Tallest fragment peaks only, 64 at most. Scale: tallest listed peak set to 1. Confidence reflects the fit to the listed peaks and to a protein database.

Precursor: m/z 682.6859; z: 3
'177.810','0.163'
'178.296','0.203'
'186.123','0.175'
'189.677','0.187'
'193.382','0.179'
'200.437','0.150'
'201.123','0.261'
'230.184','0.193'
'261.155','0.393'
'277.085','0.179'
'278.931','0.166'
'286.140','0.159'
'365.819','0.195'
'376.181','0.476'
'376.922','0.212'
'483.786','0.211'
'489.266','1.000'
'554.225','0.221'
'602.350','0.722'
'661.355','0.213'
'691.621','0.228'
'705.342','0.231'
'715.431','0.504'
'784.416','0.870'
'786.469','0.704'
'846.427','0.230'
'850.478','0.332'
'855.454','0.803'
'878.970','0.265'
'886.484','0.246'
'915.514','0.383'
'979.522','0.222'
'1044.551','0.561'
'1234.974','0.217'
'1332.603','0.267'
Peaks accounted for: 186.123 -> b1+ | 261.155 -> y2+ | 277.085 -> internal-M(ox)E | 286.140 -> internal-DLG | 376.181 -> y3+ | 489.266 -> y4+ | 602.350 -> y5+ | 661.355 -> precursor-CH4SO+++ | 715.431 -> y6+ | 784.416 -> b7+ | 786.469 -> y7+ | 855.454 -> b8+ | 915.514 -> y8+ | 1044.551 -> y9+
Proposed sequence: (cam)-KIEDLGAAM(ox)EEALILDNK [favoured]; K(cam)IEDLGAAM(ox)EEALILDNK [outside chance]
Too few site-determining ions to place the modification firmly.
Observed mass: 2045.036 Da

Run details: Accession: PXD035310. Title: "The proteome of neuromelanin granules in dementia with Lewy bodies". The biological material was derived from Homo sapiens. Exploratory study of the proteome of neuromelanin granules and the surrounding substantia nigra tissue, isolated by laser microdissection from post-mortem brains of dementia with Lewy bodies cases and healthy controls. Global label-free data-dependent proteomics was validated by targeted parallel reaction monitoring. Protein digestion was performed with trypsin. Setup: Orbitrap Fusion Lumos, HCD.